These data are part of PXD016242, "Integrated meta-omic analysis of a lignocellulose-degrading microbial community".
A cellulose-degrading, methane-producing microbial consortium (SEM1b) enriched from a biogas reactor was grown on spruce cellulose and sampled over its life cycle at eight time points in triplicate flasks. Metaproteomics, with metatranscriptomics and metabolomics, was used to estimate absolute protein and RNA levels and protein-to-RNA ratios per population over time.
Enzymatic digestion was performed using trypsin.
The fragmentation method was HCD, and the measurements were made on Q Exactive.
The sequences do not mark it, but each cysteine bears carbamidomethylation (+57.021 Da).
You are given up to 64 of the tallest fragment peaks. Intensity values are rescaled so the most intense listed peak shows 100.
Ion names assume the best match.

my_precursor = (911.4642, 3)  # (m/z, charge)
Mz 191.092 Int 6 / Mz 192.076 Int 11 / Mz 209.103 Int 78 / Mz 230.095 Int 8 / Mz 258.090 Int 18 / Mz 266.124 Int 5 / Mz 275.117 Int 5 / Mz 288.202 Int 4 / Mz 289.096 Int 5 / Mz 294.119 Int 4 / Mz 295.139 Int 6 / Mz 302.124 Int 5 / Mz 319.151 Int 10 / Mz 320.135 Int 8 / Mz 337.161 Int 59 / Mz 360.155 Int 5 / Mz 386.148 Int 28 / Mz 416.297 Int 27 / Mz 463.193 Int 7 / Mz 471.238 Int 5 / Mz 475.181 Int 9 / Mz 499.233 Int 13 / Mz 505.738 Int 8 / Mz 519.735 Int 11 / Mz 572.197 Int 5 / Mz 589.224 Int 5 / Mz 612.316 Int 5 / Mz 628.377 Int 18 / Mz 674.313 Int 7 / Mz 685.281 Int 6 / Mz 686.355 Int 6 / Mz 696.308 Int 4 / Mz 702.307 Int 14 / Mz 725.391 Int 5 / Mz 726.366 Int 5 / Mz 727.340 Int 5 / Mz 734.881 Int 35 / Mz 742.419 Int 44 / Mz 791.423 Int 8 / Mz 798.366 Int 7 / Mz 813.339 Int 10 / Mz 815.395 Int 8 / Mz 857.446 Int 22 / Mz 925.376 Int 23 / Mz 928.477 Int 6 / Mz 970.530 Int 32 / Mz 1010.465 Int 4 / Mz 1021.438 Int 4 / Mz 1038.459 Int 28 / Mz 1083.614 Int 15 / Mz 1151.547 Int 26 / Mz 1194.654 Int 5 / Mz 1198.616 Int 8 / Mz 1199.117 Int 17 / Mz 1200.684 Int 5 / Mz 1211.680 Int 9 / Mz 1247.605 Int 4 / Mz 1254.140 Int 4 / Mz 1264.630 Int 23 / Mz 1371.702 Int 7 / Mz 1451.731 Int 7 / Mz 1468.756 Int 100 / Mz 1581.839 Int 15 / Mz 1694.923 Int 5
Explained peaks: 288.202: y2; 416.297: y3; 628.377: y5; 742.419: y6; 857.446: y7; 970.530: y8; 1083.614: y9; 1211.680: y10; 1371.702: y11; 686.355: y11 2+; 1468.756: y12; 734.881: y12 2+; 1581.839: y13; 791.423: y13 2+; 1694.923: y14; 1198.616: y20 2+; 209.103: b2; 337.161: b3; 696.308: b6; 925.376: b8; 463.193: b8 2+; 1038.459: b9; 519.735: b9 2+; 1151.547: b10; 1264.630: b11; 725.391: y6-NH3; 1194.654: y10-NH3; 1451.731: y12-NH3; 726.366: y12-NH3 2+; 1254.140: y21-NH3 2+; 191.092: b2-H2O; 319.151: b3-H2O; 320.135: b3-NH3; 1021.438: b9-NH3; 1247.605: b11-NH3; 1010.465: a9; 230.095: int. PC-CO; 258.090: int. PC; 266.124: int. HQ; 289.096: int. CQ; 360.155: int. PFD; 386.148: int. PCQ; 475.181: int. PFDD; 499.233: int. LPCQ; 589.224: int. PFDDN; 612.316: int. PCQII; 702.307: int. PFDDNL; 727.340: int. PCQIID; 1199.117: y20 2+ iso1
Possible peptides:
* AHQPFDDNLLLPCQIIDNPDKLR, probability 99%
Chemical formula: C120H190N34O37S
Share of listed intensity explained: 89%
Backbone bonds with an ion: 16 of 22
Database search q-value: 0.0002
Observed mass: 2731.371 Da
Order taken from the database: A1-H2, P4-D6, D7-N8, P19-D20, L22-R23